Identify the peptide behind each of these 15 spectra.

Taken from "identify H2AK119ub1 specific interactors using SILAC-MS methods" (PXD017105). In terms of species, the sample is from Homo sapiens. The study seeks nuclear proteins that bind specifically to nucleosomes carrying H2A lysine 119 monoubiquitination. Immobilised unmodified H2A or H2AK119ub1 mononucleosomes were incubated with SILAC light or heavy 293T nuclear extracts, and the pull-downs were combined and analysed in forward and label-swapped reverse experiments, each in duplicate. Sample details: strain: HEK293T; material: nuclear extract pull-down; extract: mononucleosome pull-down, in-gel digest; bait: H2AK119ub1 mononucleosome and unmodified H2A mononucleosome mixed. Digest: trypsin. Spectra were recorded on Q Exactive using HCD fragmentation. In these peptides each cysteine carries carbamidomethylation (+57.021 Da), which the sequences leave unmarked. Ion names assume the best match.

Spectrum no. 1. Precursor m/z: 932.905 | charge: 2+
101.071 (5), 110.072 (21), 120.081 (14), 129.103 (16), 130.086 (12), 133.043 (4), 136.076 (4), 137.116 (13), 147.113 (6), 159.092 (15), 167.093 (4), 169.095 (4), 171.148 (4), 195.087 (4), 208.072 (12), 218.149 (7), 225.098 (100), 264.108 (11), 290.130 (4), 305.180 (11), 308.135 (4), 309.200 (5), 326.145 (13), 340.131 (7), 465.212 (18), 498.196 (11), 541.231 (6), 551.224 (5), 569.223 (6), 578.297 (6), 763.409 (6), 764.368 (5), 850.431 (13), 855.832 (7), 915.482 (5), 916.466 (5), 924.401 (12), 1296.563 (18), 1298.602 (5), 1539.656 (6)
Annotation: 101.071 is imm Q | 110.072 is imm H | 120.081 is imm F | 129.103 is y1-H2O | 130.086 is y1-NH3 | 133.043 is imm C(cam) | 147.113 is y1 | 159.092 is imm W | 169.095 is internal-AP | 218.149 is y2 | 225.098 is b2 | 305.180 is y3 | 308.135 is b3-H2O | 326.145 is b3 | 465.212 is y4 | 498.196 is b5 | 551.224 is b10++ | 569.223 is b6 | 578.297 is y5 | 764.368 is y6 | 924.401 is y7 | 1296.563 is y10 | 1539.656 is y13
Best hit: SHTGDAPFQCWLCSAK
ID confidence: high, 99%
Molecular formula: C80H117N23O25S2 | Theoretical neutral mass: 1863.8032 Da | Cleavages seen: 11 of 15

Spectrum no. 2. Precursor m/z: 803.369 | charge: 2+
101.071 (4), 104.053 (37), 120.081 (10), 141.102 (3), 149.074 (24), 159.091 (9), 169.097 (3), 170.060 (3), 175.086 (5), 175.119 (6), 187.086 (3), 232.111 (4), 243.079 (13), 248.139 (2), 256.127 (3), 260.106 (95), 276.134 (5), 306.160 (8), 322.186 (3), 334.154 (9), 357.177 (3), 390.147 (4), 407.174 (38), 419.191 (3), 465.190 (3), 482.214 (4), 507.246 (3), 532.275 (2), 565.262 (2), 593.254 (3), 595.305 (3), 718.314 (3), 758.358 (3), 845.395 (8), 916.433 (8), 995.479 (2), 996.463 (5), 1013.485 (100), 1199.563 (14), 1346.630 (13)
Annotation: 101.071 is imm Q | 104.053 is imm M | 120.081 is imm F | 141.102 is internal-PA-CO | 159.091 is imm W | 169.097 is internal-PA | 175.119 is y1 | 232.111 is a2 | 243.079 is b2-NH3 | 248.139 is internal-QF-CO | 256.127 is internal-PAS | 260.106 is b2 | 276.134 is internal-QF | 306.160 is internal-FW-CO | 322.186 is y2 | 334.154 is internal-FW | 390.147 is b3-NH3 | 407.174 is b3 | 419.191 is internal-PASY | 465.190 is y3-NH3 | 482.214 is y3 | 507.246 is y8++ | 532.275 is internal-PASYL | 565.262 is a4 | 593.254 is b4 | 595.305 is y4 | 758.358 is y5 | 845.395 is y6 | 916.433 is y7 | 995.479 is y8-H2O | 996.463 is y8-NH3 | 1013.485 is y8 | 1199.563 is y9 | 1346.630 is y10
Best hit: MQFWPASYLCFR
ID confidence: high, 99%
Molecular formula: C76H104N18O17S2 | Theoretical neutral mass: 1604.7268 Da | Cleavages seen: 10 of 11 | From protein: Myb-binding protein 1A (MYBBP1A, Q9BQG0) | Position in protein: 296-307

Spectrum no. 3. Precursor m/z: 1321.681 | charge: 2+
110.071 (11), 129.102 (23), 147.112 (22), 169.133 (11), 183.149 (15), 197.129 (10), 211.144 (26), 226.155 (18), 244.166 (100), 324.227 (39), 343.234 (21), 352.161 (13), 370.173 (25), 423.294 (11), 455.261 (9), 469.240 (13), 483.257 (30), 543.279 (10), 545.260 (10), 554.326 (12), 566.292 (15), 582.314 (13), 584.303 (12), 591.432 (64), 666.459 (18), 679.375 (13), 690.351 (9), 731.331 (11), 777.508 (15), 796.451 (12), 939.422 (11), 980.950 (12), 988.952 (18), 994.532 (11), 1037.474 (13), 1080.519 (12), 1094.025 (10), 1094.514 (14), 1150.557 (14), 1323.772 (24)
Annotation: 110.071 is imm H | 129.102 is y1-H2O | 147.112 is y1 | 169.133 is a2 | 183.149 is internal-PI-CO | 197.129 is b2 | 211.144 is internal-PI | 226.155 is a3 | 244.166 is y2 | 324.227 is internal-PIL | 343.234 is y3 | 370.173 is internal-PGSQ | 423.294 is internal-PILV | 469.240 is b5 | 483.257 is internal-PGSQL | 554.326 is a6 | 582.314 is b6 | 584.303 is internal-PGSQLT | 666.459 is y6 | 796.451 is b8 | 988.952 is b18++ | 1037.474 is b19++ | 1094.025 is b20++ | 1150.557 is b21++
Best hit: VPGSQLTLGYMEEHGFTEPILVPK
ID confidence: fairly high, 90%
Molecular formula: C121H188N28O36S | Theoretical neutral mass: 2641.3462 Da | Cleavages seen: 10 of 23 | From protein: Lysine-specific demethylase PHF2 (PHF2, O75151) | Position in protein: 108-131

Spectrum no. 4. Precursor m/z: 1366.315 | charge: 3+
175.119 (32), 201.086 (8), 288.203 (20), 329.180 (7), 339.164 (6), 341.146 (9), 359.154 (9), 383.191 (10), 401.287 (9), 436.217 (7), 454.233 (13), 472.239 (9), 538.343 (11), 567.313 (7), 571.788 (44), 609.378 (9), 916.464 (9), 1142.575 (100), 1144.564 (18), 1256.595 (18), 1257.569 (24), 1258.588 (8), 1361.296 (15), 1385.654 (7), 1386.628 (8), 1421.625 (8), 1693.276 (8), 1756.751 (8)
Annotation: 175.119 is y1 | 201.086 is b2 | 288.203 is y2 | 329.180 is internal-GSAL | 341.146 is b4-H2O | 359.154 is b4 | 401.287 is y3 | 454.233 is b5-H2O | 472.239 is b5 | 538.343 is y4 | 567.313 is b6-H2O | 571.788 is y9++ | 609.378 is y5 | 916.464 is y7 | 1142.575 is y9 | 1256.595 is b12 | 1385.654 is y11
Best hit: EAASLLEAGEERPGEQSQGTQSQGSALQDPECFAHLLR
ID confidence: fairly high, 90%
Molecular formula: C170H270N52O64S | Theoretical neutral mass: 4095.9192 Da | Cleavages seen: 12 of 37 | From protein: Menin (MEN1, O00255) | Position in protein: 378-415

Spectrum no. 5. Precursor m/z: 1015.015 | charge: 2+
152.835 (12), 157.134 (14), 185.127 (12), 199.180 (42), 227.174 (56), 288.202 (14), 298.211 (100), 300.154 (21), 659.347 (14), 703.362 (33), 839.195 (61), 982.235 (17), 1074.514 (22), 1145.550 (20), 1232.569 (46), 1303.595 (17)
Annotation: 157.134 is internal-IA-CO | 185.127 is internal-IA | 199.180 is a2 | 227.174 is b2 | 288.202 is y2 | 298.211 is b3 | 300.154 is internal-IGE | 1074.514 is y9 | 1145.550 is y10 | 1232.569 is y11
Best hit: LIAIGEEASAQQDTANELR
ID confidence: fairly high, 90%
Molecular formula: C84H141N25O33 | Theoretical neutral mass: 2028.0124 Da | Cleavages seen: 6 of 18 | From protein: Myb/SANT-like DNA-binding domain-containing protein 7 (MSANTD7, A0A1W2PQ72) | Position in protein: 305-323

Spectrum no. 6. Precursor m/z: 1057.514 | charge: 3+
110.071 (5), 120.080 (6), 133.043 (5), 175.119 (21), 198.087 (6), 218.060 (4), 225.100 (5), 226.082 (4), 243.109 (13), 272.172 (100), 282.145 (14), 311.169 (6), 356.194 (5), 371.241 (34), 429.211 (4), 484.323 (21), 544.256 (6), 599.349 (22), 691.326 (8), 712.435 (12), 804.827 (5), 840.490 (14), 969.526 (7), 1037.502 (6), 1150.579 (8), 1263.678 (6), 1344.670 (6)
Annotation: 110.071 is imm H | 120.080 is imm F | 133.043 is imm C(cam) | 175.119 is y1 | 218.060 is internal-CG | 225.100 is b2-H2O | 226.082 is b2-NH3 | 243.109 is b2 | 272.172 is y2 | 356.194 is b3 | 371.241 is y3 | 484.323 is y4 | 599.349 is y5 | 712.435 is y6 | 840.490 is y7 | 969.526 is y8 | 1037.502 is b9-NH3 | 1150.579 is b10-NH3 | 1263.678 is b11-NH3 | 1344.670 is y11
Best hit: QNIAETLHFLLCGASNGSCQEQIDLVPR
ID confidence: fairly high, 90%
Molecular formula: C134H216N40O45S2 | Theoretical neutral mass: 3169.5285 Da | Cleavages seen: 11 of 27 | From protein: E3 ubiquitin-protein ligase TRIP12 (TRIP12, Q14669) | Position in protein: 692-719

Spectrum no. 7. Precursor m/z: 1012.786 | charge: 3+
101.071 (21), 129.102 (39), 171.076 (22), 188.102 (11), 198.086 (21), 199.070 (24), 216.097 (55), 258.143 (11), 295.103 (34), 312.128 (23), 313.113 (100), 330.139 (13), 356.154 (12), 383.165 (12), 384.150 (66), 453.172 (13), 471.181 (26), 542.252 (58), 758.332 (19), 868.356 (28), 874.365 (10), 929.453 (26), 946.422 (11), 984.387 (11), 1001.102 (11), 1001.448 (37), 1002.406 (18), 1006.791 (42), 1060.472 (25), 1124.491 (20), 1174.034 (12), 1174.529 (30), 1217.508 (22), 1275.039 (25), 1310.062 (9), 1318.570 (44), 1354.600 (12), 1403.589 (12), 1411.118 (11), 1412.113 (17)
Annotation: 101.071 is a1 | 129.102 is y1-H2O | 188.102 is a2 | 198.086 is b2-H2O | 199.070 is b2-NH3 | 216.097 is b2 | 258.143 is y2-H2O | 312.128 is b3-H2O | 313.113 is b3-NH3 | 330.139 is b3 | 383.165 is b4-H2O | 384.150 is b4-NH3 | 471.181 is b5-NH3 | 542.252 is y4 | 758.332 is y6 | 984.387 is y8-H2O | 1001.448 is y17-H2O++ | 1002.406 is y8 | 1006.791 is parent-H2O+++ | 1124.491 is y19++ | 1174.034 is y20++ | 1174.529 is y20++ isotope | 1217.508 is y10 | 1275.039 is y22++ | 1310.062 is y23-NH3++ | 1318.570 is y23++ | 1411.118 is y25++
Best hit: QSNASSDVEVEEKETSVSKEDTDHEEK
ID confidence: fairly high, 90%
Molecular formula: C121H194N34O57 | Theoretical neutral mass: 3035.3327 Da | Cleavages seen: 10 of 26 | From protein: PC4 and SFRS1-interacting protein (PSIP1, O75475) | Position in protein: 101-127

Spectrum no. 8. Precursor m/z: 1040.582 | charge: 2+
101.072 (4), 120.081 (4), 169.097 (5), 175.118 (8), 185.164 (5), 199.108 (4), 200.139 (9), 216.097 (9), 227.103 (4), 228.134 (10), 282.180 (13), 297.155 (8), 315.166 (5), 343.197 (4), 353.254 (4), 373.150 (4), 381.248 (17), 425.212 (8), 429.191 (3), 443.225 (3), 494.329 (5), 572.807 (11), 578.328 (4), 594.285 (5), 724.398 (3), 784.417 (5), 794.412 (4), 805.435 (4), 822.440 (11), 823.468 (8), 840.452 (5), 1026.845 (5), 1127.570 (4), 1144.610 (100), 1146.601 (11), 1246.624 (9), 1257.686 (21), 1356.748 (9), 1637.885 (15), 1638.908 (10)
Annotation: 101.072 is a1 | 169.097 is internal-PA | 175.118 is y1 | 199.108 is internal-PT | 200.139 is a2 | 216.097 is internal-SQ | 228.134 is b2 | 282.180 is internal-PAL | 297.155 is b3-H2O | 315.166 is b3 | 381.248 is internal-PALV | 425.212 is b4-H2O | 443.225 is b4 | 494.329 is internal-PALVI | 572.807 is y11++ | 594.285 is b6-NH3 | 724.398 is b7 | 822.440 is y8 | 823.468 is b8 | 1127.570 is y11-NH3 | 1144.610 is y11 | 1257.686 is y12 | 1356.748 is y13 | 1637.885 is b16-NH3
Best hit: QVSQPALVIPPQPPTTGPPR
ID confidence: fairly high, 90%
Molecular formula: C94H154N26O27 | Theoretical neutral mass: 2079.1477 Da | Cleavages seen: 8 of 19 | From protein: Histone-lysine N-methyltransferase 2A (KMT2A, Q03164) | Position in protein: 1297-1316

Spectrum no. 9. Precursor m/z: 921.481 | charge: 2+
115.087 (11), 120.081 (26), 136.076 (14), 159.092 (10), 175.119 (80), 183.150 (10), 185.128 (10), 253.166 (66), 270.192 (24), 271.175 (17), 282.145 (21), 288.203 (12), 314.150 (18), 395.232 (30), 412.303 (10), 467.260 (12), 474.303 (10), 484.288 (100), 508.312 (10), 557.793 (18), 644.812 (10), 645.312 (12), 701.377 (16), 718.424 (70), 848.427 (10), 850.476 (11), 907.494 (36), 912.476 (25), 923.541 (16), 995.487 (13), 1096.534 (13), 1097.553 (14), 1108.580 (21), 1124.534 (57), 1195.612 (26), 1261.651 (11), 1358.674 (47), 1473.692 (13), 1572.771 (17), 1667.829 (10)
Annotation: 120.081 is imm F | 136.076 is imm Y | 175.119 is y1 | 253.166 is b2-NH3 | 270.192 is b2 | 271.175 is y2-NH3 | 288.203 is y2 | 467.260 is b4-NH3 | 474.303 is y4 | 484.288 is b4 | 718.424 is y6 | 848.427 is b8 | 912.476 is parent-H2O++ | 995.487 is b9 | 1096.534 is a10 | 1108.580 is y10 | 1124.534 is b10 | 1195.612 is y11 | 1358.674 is y12 | 1473.692 is y13 | 1572.771 is y14 | 1667.829 is b15
Best hit: LRVDYSGGFEPFSVLR
ID confidence: high, 99%
Molecular formula: C85H128N22O24 | Theoretical neutral mass: 1840.9472 Da | Cleavages seen: 11 of 15 | From protein: Double-strand break repair protein MRE11 (MRE11, P49959) | Position in protein: 365-380

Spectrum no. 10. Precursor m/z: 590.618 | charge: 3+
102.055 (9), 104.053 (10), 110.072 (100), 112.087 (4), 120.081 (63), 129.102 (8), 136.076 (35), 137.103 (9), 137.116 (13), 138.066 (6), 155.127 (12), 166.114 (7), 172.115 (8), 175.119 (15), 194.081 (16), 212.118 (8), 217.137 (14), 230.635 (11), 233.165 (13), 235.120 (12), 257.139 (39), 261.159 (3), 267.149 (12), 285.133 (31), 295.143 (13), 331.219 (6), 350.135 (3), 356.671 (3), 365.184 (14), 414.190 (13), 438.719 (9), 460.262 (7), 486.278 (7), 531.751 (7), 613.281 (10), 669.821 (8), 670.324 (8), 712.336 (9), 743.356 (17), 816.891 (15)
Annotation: 102.055 is imm E | 110.072 is imm H | 112.087 is imm R-NH3 | 120.081 is imm F | 136.076 is imm Y | 166.114 is y2++ | 175.119 is y1 | 230.635 is y3++ | 233.165 is internal-FL-CO | 257.139 is a2 | 261.159 is internal-FL | 267.149 is internal-FF-CO | 285.133 is b2 | 295.143 is internal-FF | 331.219 is y2 | 350.135 is internal-YGE | 356.671 is y6-NH3++ | 365.184 is y6++ | 414.190 is b3-H2O | 438.719 is y7++ | 460.262 is y3 | 531.751 is y9++ | 613.281 is y10++ | 669.821 is y11++ | 670.324 is y11++ isotope | 712.336 is y6-NH3 | 743.356 is y12++ | 816.891 is y13++
Best hit: HFFLYGEFPGDERR
ID confidence: high, 99%
Molecular formula: C83H112N22O22 | Theoretical neutral mass: 1768.8322 Da | Cleavages seen: 10 of 13 | From protein: DNA repair protein XRCC1 (XRCC1, P18887) | Position in protein: 547-560

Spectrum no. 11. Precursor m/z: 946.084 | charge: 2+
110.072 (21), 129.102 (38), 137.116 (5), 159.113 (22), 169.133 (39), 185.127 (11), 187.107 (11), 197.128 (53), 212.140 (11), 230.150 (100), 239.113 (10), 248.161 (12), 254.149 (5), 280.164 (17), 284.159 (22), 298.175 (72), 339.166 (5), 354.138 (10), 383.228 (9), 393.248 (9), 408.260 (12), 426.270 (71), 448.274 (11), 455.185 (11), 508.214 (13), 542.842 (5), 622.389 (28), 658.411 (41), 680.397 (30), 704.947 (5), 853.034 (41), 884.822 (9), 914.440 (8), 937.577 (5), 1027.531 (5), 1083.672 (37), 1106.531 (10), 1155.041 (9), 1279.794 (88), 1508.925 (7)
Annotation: 129.102 is y1-H2O | 159.113 is a2 | 169.133 is internal-VP-CO | 187.107 is b2 | 197.128 is internal-VP | 230.150 is y2-H2O | 248.161 is y2 | 280.164 is internal-PVT-H2O | 284.159 is b3 | 298.175 is internal-PVT | 383.228 is b4 | 393.248 is internal-PVPV | 426.270 is internal-PVTK | 448.274 is y4 | 622.389 is internal-PVTKPV | 658.411 is y6 | 853.034 is y16++ | 937.577 is parent-NH3++ | 1083.672 is y10 | 1279.794 is y12 | 1508.925 is y14
Best hit: SVPVTKPVPVTKPITVTK
ID confidence: fairly high, 90%
Molecular formula: C88H155N21O24 | Theoretical neutral mass: 1890.1554 Da | Cleavages seen: 8 of 17 | From protein: Zinc finger protein 512B (ZNF512B, Q96KM6) | Position in protein: 263-280

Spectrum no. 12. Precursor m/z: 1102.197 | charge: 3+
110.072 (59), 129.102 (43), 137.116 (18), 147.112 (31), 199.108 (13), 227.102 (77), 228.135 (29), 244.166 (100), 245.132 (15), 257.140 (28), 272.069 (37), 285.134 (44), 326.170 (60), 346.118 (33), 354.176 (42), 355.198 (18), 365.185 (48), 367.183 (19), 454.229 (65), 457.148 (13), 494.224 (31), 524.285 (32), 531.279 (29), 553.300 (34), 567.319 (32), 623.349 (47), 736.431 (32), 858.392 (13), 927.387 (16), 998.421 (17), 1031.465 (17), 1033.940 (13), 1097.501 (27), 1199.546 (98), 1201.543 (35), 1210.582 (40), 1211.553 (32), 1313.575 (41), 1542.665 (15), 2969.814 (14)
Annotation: 129.102 is y1-H2O | 147.112 is y1 | 244.166 is y2 | 257.140 is y5-H2O++ | 272.069 is b2-H2O | 326.170 is internal-PEV | 346.118 is internal-CGQ | 354.176 is internal-GQPA | 355.198 is y3-H2O | 454.229 is internal-PEVQ | 457.148 is b4-H2O | 531.279 is y5 | 553.300 is internal-PEVQV | 927.387 is b9 | 998.421 is b10 | 1031.465 is y9 | 1097.501 is b11 | 1199.546 is y11 | 1210.582 is b12 | 1313.575 is y12
Best hit: ECGQPAGQVAVLPEVQVTQNPANEQESAEPK
ID confidence: fairly high, 90%
Molecular formula: C138H222N40O52S | Theoretical neutral mass: 3303.5677 Da | Cleavages seen: 10 of 30 | From protein: Histone-lysine N-methyltransferase 2A (KMT2A, Q03164) | Position in protein: 3603-3633

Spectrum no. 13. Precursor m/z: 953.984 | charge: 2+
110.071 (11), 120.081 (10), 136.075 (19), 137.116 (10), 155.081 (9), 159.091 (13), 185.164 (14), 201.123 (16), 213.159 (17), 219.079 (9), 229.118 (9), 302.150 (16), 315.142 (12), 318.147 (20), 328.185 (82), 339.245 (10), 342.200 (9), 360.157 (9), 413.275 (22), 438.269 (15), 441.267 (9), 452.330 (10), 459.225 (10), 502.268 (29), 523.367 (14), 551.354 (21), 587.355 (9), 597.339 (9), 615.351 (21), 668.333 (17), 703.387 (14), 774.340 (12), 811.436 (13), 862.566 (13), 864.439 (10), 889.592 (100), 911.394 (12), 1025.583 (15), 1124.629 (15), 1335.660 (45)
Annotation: 110.071 is imm H | 185.164 is a2 | 213.159 is b2 | 328.185 is b3 | 342.200 is internal-LDI | 360.157 is internal-DIM | 413.275 is a4 | 441.267 is b4 | 668.333 is y11++ | 774.340 is y6 | 911.394 is y7 | 1335.660 is y11
Best hit: VLDIMPLTLHACMHQK
ID confidence: fairly high, 90%
Molecular formula: C83H139N23O22S3 | Theoretical neutral mass: 1905.9627 Da | Cleavages seen: 6 of 15 | From protein: ATP-dependent RNA helicase DDX24 (DDX24, Q9GZR7) | Position in protein: 609-624

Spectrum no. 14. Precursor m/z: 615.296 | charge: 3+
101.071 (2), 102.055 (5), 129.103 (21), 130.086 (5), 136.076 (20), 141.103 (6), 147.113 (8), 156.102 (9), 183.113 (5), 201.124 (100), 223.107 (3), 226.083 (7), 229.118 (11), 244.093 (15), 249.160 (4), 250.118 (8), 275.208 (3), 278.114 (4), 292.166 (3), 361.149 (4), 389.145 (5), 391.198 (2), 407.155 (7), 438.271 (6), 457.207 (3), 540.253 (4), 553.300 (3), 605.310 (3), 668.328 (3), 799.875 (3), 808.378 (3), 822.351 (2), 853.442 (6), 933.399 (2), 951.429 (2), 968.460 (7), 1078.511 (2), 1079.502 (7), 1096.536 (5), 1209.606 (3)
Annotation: 101.071 is imm Q | 102.055 is imm E | 129.103 is y1-H2O | 130.086 is y1-NH3 | 136.076 is imm Y | 147.113 is y1 | 201.124 is a2 | 226.083 is internal-EN-H2O | 229.118 is b2 | 244.093 is internal-EN | 250.118 is internal-NY-CO | 275.208 is y2 | 278.114 is internal-NY | 292.166 is internal-YK | 389.145 is internal-ENY-H2O | 391.198 is internal-NYI | 407.155 is internal-ENY | 438.271 is y3 | 540.253 is y9-NH3++ | 553.300 is y4 | 605.310 is y10++ | 668.328 is y5 | 799.875 is y13-NH3++ | 808.378 is y13++ | 853.442 is y7 | 968.460 is y8 | 1078.511 is y9-H2O | 1079.502 is y9-NH3 | 1096.536 is y9 | 1209.606 is y10
Best hit: DIENYIQDGKDDYKK
ID confidence: high, 99%
Molecular formula: C80H122N20O30 | Theoretical neutral mass: 1842.8636 Da | Cleavages seen: 10 of 14 | From protein: DNA repair protein RAD50 (RAD50, Q92878) | Position in protein: 960-974

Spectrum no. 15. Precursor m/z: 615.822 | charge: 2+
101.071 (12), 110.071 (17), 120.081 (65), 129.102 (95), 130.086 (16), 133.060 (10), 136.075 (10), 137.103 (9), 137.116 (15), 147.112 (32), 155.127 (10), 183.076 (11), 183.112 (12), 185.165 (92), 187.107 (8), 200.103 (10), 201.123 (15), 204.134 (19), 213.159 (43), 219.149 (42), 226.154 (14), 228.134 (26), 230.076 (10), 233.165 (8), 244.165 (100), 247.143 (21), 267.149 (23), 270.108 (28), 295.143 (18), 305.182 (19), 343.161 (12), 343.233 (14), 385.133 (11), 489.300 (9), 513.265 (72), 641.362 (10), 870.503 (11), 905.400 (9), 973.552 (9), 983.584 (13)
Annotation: 129.102 is y1-H2O | 130.086 is y1-NH3 | 136.075 is imm Y | 147.112 is y1 | 185.165 is a2 | 213.159 is b2 | 226.154 is y2-H2O | 244.165 is y2 | 270.108 is internal-DPG | 385.133 is internal-DPGD | 513.265 is y5 | 905.400 is y8
Best hit: LVLNYDPGDPK
ID confidence: high, 99%
Molecular formula: C56H87N13O18 | Theoretical neutral mass: 1229.6292 Da | Cleavages seen: 5 of 10 | From protein: E3 ubiquitin-protein ligase MSL2 (MSL2, Q9HCI7) | Position in protein: 16-26